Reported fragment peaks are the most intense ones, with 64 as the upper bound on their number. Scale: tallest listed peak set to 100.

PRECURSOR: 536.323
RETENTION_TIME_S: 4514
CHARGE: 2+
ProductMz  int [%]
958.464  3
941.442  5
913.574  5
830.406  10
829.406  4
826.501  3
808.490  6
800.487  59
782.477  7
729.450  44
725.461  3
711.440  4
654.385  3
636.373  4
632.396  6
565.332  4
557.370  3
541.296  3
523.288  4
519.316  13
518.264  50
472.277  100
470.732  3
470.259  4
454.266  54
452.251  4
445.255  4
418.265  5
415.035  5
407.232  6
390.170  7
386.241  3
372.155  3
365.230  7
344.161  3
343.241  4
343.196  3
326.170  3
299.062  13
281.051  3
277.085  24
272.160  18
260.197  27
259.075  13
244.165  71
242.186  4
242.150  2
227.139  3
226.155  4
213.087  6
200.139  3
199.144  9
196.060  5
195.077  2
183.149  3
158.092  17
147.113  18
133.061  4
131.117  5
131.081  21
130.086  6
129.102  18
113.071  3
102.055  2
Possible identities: {"[Carbamidomethyl]-TIAPITGTIK": 0.70}
Measured neutral mass: 1070.631 Da
Peak assignments:
  129.102 y1-H2O
  130.086 y1-NH3
  131.081 a1
  147.113 y1
  242.186 y2-H2O
  244.165 a2
  260.197 y2
  272.160 b2
  343.196 b3
  365.230 y7^2
  418.265 y4
  470.259 internal PITGT
  519.316 y5
  632.396 y6
  636.373 b6-H2O
  654.385 b6
  711.440 y7-H2O
  729.450 y7
  782.477 y8-H2O
  800.487 y8
  913.574 y9

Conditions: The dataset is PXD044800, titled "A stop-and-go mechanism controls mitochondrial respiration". Sample organism: Saccharomyces cerevisiae. Sample details: material: mitochondria. The enzyme used for digestion was trypsin. Which instrument? Orbitrap Exploris 480.